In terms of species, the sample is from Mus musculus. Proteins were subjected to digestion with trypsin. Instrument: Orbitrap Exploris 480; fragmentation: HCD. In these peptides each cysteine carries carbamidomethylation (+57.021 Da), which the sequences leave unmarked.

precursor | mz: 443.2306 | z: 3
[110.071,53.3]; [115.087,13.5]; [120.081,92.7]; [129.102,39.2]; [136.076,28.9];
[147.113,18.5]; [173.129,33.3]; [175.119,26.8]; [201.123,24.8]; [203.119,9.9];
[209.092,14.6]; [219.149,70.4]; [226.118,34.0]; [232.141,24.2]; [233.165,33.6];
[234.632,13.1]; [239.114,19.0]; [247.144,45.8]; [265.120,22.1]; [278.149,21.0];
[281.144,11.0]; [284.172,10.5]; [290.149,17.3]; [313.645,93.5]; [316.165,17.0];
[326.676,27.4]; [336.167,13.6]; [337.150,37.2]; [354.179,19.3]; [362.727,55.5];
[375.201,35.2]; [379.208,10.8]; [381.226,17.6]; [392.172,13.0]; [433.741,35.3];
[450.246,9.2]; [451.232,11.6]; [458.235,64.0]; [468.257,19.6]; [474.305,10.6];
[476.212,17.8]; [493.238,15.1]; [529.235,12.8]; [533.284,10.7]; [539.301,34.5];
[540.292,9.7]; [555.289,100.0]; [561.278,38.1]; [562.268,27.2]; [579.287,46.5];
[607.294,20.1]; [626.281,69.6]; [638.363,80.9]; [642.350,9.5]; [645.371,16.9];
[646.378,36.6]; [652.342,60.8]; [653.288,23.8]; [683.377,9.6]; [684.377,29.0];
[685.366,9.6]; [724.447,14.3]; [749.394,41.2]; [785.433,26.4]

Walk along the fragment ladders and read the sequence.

Precursor: m/z 443.2306; charge: 3+; neutral mass: 1326.670 Da.

y ions read from the C-terminal end; the starting point is water plus a proton (19.018):
y1 175.119: +156.101 = R
y2 232.141: +57.022 = G
y4 458.235: +226.094 = perhaps E + P (order unknown)
y5 555.289: +97.054 = P
y6 652.342: +97.053 = P
y7 749.394: +97.052 = P
From the final y ion to the full peptide (MH+): 578.28 = a gap of unknown composition

Take a proton (1.007) as the start and read the b series from the N-terminus:
b2 226.118: +225.111 = perhaps P + Q (order unknown)
b3 354.179: +128.061 = Q
b4 451.232: +97.053 = P
b5 579.287: +128.055 = Q

From these steps alone: [225.111]QPQPPP[226.094]GR.

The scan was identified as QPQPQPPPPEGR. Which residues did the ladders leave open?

- QP: calculated 225.111, observed 225.111
- PE: calculated 226.095, observed 226.094
Whole peptide: calculated 1326.668 Da, measured 1326.670.

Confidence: 99%
Annotation: 175.119: y1, 232.141: y2, 458.235: y4, 555.289: y5, 278.149: y5^2, 652.342: y6, 326.676: y6^2, 749.394: y7, 375.201: y7^2, 226.118: b2, 354.179: b3, 451.232: b4, 579.287: b5, 209.092: b2-NH3, 336.167: b3-H2O, 337.150: b3-NH3, 561.278: b5-H2O, 562.268: b5-NH3